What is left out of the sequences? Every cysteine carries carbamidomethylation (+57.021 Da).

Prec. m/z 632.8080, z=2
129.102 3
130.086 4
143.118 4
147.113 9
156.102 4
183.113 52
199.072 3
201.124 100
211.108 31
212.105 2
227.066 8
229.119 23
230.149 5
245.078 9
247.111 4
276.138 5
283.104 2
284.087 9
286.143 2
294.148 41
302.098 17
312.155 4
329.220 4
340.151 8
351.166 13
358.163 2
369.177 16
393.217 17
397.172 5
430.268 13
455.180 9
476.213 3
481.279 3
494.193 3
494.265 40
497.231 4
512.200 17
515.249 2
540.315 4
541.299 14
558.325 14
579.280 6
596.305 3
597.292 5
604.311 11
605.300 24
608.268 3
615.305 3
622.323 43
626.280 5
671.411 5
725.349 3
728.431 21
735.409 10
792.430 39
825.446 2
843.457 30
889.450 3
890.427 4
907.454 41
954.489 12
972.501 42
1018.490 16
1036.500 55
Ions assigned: 147.113 is y1; 294.148 is y2; 393.217 is y3; 494.265 is y4; 622.323 is y5; 735.409 is y6; 792.430 is y7; 907.454 is y8; 1036.500 is y9; 229.119 is b2; 358.163 is b3; 129.102 is y1-H2O; 130.086 is y1-NH3; 230.149 is y2-CH4SO; 276.138 is y2-H2O; 329.220 is y3-CH4SO; 430.268 is y4-CH4SO; 558.325 is y5-CH4SO; 604.311 is y5-H2O; 605.300 is y5-NH3; 671.411 is y6-CH4SO; 728.431 is y7-CH4SO; 843.457 is y8-CH4SO; 889.450 is y8-H2O; 890.427 is y8-NH3; 972.501 is y9-CH4SO; 1018.490 is y9-H2O; 211.108 is b2-H2O; 340.151 is b3-H2O; 455.180 is b4-H2O; 512.200 is b5-H2O; 201.124 is a2; 227.066 is internal ED-H2O; 245.078 is internal ED; 247.111 is internal VM[Oxidation]; 284.087 is internal EDG-H2O; 302.098 is internal EDG
Top candidate: EVEDGIQTVM[Oxidation]K [confident, 99%]
Chemical formula: C52H89N13O21S | Precursor mass error: -0.2 ppm | Cleavages seen: 9 of 10 | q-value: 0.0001 | From protein: 26S proteasome regulatory subunit 7 (LOC113499378, A0A7E5W5Z7) | Location: 48-58 | Taxon: Trichoplusia ni | Measured neutral mass: 1263.601 Da | Stretches of unproven order: E1-V2

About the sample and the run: The study's record names Spodoptera frugiperda and Trichoplusia ni. Sample details: strain: High Five; material: cells; extract: tryptic peptides, high pH reversed-phase prefractionated; method: MaxQuant Andromeda peak list, HCD FTMS. Digestion enzyme: trypsin. Fragment peaks have been charge-reduced to 1+ wherever their charge could be determined.